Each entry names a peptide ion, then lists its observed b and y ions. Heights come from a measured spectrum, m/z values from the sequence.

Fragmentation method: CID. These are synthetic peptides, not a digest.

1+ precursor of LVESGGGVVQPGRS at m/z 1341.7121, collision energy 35
    1236.670   466 "b13"
    1228.628   27 "y13"
    1129.560   41 "y12"
    1080.568   6 "b12"
    1023.547   3 "b11"
    1000.517   1000 "y11"
    926.494   68 "b10"
    913.485   160 "y10"
    856.464   54 "y9"
    799.442   44 "y8"
    798.436   56 "b9"
    742.421   20 "y7"
    699.367   61 "b8"
    643.352   27 "y6"
    600.299   22 "b7"
    544.284   28 "y5"
    543.277   4 "b6"
    486.256   5 "b5"
    429.234   4 "b4"
    416.225   47 "y4"

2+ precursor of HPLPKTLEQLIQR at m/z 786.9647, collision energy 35
    1435.863   27 "y12"
    1398.810   13 "b12"
    1338.810   281 "y11"
    1270.752   16 "b11"
    1225.726   1000 "y10"
    1157.668   29 "b10"
    1128.674   30 "y9"
    1044.584   6 "b9"
    1000.579   86 "y8"
    916.525   23 "b8"
    899.531   48 "y7"
    718.435   643 "y12++"
    674.398   24 "b6"
    669.909   409 "y11++"
    657.404   106 "y5"
    613.367   167 "y10++"
    579.338   7 "b10++"
    573.351   8 "b5"
    564.840   51 "y9++"
    529.346   27 "y4"
    522.795   8 "b9++"
    450.269   5 "y7++"
    445.256   14 "b4"
    416.262   45 "y3"
    394.245   4 "b7++"
    348.203   48 "b3"
    303.178   22 "y2"
    235.119   112 "b2"

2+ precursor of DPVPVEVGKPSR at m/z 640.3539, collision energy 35
    1105.589   2 "b11"
    1067.621   8 "y10"
    1018.557   3 "b10"
    968.552   420 "y9"
    921.504   20 "b9"
    871.500   21 "y8"
    793.409   10 "b8"
    772.431   39 "y7"
    736.388   26 "b7"
    643.389   8 "y6"
    582.840   1000 "y11++"
    553.298   1 "b11++"
    544.320   60 "y5"
    534.314   106 "y10++"
    509.782   1 "b10++"
    508.277   6 "b5"
    487.299   19 "y4"
    484.780   743 "y9++"
    461.256   1 "b9++"
    436.253   4 "y8++"
    409.208   3 "b4"
    386.719   13 "y7++"
    359.204   50 "y3"
    322.198   1 "y6++"
    312.155   59 "b3"
    262.151   1 "y2"
    213.087   9 "b2"

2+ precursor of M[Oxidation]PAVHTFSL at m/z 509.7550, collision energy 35
    887.408   91 "b8"
    871.467   105 "y8"
    800.376   290 "b7"
    774.414   164 "y7"
    703.377   111 "y6"
    653.308   125 "b6"
    604.309   96 "y5"
    552.260   100 "b5"
    467.250   54 "y4"
    444.208   1000 "b8++"
    436.237   230 "y8++"
    415.201   59 "b4"
    400.692   237 "b7++"
    366.202   54 "y3"
    352.192   11 "y6++"
    327.157   63 "b6++"
    316.133   58 "b3"
    276.634   3 "b5++"
    245.095   139 "b2"
    219.134   268 "y2"

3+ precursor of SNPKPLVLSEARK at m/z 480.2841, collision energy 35
    1140.710   1 "y10"
    1065.594   11 "b10"
    1012.615   193 "y9"
    936.551   11 "b9"
    915.562   8 "y8"
    849.519   62 "b8"
    802.478   38 "y7"
    736.435   538 "b7"
    703.410   340 "y6"
    676.406   20 "y12++"
    646.870   189 "b12++"
    637.367   150 "b6"
    590.326   1000 "y5"
    570.859   105 "y10++"
    568.819   2 "b11++"
    533.301   16 "b10++"
    524.283   25 "b5"
    506.811   506 "y9++"
    503.294   259 "y4"
    468.779   303 "b9++"
    427.230   12 "b4"
    425.263   41 "b8++"
    401.743   58 "y7++"
    374.251   267 "y3"
    368.721   40 "b7++"
    352.208   371 "y6++"
    319.187   15 "b6++"
    303.214   30 "y2"
    299.135   14 "b3"
    295.666   220 "y5++"
    252.150   16 "y4++"
    214.119   1 "b4++"
    202.082   466 "b2"
    187.629   12 "y3++"
    152.111   1 "y2++"
    147.113   13 "y1"

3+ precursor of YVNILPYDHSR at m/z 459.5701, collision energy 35
    1000.521   1 "y8"
    978.493   2 "b8"
    887.437   33 "y7"
    863.466   1 "b7"
    774.353   147 "y6"
    700.403   3 "b6"
    677.300   7 "y5"
    607.320   104 "y10++"
    603.350   22 "b5"
    601.796   5 "b10++"
    558.280   768 "b9++"
    557.786   1000 "y9++"
    514.237   9 "y4"
    500.764   104 "y8++"
    490.266   45 "b4"
    444.222   214 "y7++"
    399.210   7 "y3"
    387.680   103 "y6++"
    377.182   77 "b3"
    339.154   4 "y5++"
    263.139   239 "b2"
    262.151   6 "y2"
    257.622   3 "y4++"
    200.109   34 "y3++"
    175.119   8 "y1"

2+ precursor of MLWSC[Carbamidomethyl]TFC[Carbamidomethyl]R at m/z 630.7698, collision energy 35
    1129.492   71 "y8"
    1086.421   87 "b8"
    1016.408   591 "y7"
    926.390   57 "b7"
    830.328   756 "y6"
    779.321   225 "b6"
    743.296   414 "y5"
    678.274   119 "b5"
    583.266   469 "y4"
    565.250   283 "y8++"
    518.243   245 "b4"
    508.707   1000 "y7++"
    482.218   224 "y3"
    431.211   184 "b3"
    372.152   52 "y5++"
    335.150   130 "y2"
    292.136   32 "y4++"
    245.132   178 "b2"

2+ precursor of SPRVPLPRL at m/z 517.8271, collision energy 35
    903.552   16 "b8"
    850.562   11 "y7"
    747.451   77 "b7"
    694.461   329 "y6"
    650.398   593 "b6"
    595.393   709 "y5"
    537.314   12 "b5"
    498.340   25 "y4"
    474.311   145 "y8++"
    452.280   1000 "b8++"
    440.262   177 "b4"
    425.785   237 "y7++"
    385.256   116 "y3"
    374.229   32 "b7++"
    341.193   157 "b3"
    298.200   16 "y5++"
    288.203   49 "y2"
    269.161   9 "b5++"
    185.092   21 "b2"

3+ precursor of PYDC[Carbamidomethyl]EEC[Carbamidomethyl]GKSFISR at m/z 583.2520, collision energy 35
    1373.514   1 "b11"
    1372.598   1 "y11"
    1226.445   2 "b10"
    1212.568   2 "y10"
    1139.413   15 "b9"
    1083.525   14 "y9"
    1011.318   15 "b8"
    954.483   42 "y8"
    954.297   42 "b7"
    825.848   509 "y13++"
    794.452   89 "y7"
    794.266   89 "b6"
    787.319   4 "b13++"
    744.316   1000 "y12++"
    743.802   28 "b12++"
    737.430   21 "y6"
    687.260   234 "b11++"
    686.803   234 "y11++"
    665.224   39 "b5"
    609.336   169 "y5"
    606.788   32 "y10++"
    542.266   79 "y9++"
    536.181   22 "b4"
    522.303   51 "y4"
    477.745   116 "y8++"
    397.730   24 "y7++"
    376.150   66 "b3"
    375.235   31 "y3"
    369.219   6 "y6++"
    305.171   1 "y5++"
    262.151   27 "y2"
    261.123   65 "b2"
    188.121   1 "y3++"
    175.119   6 "y1"